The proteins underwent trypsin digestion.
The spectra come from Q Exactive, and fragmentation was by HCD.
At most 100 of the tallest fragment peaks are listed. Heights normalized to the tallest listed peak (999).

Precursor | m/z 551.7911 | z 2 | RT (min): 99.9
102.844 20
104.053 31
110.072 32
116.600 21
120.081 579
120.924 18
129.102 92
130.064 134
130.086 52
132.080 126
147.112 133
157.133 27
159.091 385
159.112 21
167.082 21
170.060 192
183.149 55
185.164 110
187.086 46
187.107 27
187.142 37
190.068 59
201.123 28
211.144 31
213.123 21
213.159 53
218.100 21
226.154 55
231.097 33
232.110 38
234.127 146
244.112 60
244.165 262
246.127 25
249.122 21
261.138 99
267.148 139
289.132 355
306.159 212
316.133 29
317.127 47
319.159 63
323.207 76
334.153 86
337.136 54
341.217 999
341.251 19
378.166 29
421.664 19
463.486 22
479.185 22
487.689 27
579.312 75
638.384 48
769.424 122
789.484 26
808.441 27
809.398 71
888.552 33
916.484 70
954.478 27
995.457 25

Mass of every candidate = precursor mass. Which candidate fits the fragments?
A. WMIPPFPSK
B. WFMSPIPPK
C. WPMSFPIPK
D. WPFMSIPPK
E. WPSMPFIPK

Option B, WFMSPIPPK. Matched b and y fragment ions: 2 for A, 7 for B, 3 for C, 4 for D and 3 for E.

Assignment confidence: firm
Peak assignments: 104.05 is immonium M, 120.08 is immonium F, 129.10 is y1-H2O, 130.09 is y1-NH3, 147.11 is y1, 159.09 is immonium W, 183.15 is internal-PI-CO, 211.14 is internal-PI, 226.15 is y2-H2O, 244.17 is y2, 306.16 is a2, 316.13 is internal-MSP, 323.21 is y3-H2O, 334.15 is b2, 341.22 is y3, 638.38 is y6, 769.42 is y7, 916.48 is y8